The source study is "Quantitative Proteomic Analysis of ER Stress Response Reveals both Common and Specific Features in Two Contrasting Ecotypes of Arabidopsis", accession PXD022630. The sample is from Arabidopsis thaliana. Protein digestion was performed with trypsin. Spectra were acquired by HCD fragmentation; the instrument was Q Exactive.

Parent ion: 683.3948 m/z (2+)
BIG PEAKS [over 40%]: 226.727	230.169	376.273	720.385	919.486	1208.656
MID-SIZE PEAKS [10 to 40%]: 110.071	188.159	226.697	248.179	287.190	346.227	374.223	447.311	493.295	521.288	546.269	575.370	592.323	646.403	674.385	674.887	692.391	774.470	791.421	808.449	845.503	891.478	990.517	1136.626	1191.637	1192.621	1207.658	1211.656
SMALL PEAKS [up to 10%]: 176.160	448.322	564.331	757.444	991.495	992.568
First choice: [TMT6plex]-GSFAQAQAK[TMT6plex]
P(correct): 0.99
Modified residues: a TMT 6/10/11-plex tag on the N-terminus and a TMT 6/10/11-plex tag on K9; Elemental formula: C55[13C]8H102N14[15N]2O17; Intensity explained: 63%; Backbone bonds with an ion: 8 of 8; Observed mass: 1364.775 Da; Residues the ladder does not order: none
What each peak is:
whole tag	230.169
b1	287.190
a2	346.227
b2	374.223
y1	376.273
y2	447.311
y2 M+1	448.322
a3	493.295
b3	521.288
a4	564.331
y3	575.370
b4	592.323
y4	646.403
precursor-H2O 2+	674.385
precursor-NH3 2+	674.887
a5	692.391
b5	720.385
y5-NH3	757.444
y5	774.470
b6	791.421
y6	845.503
a7	891.478
b7	919.486
b8	990.517
y7	992.568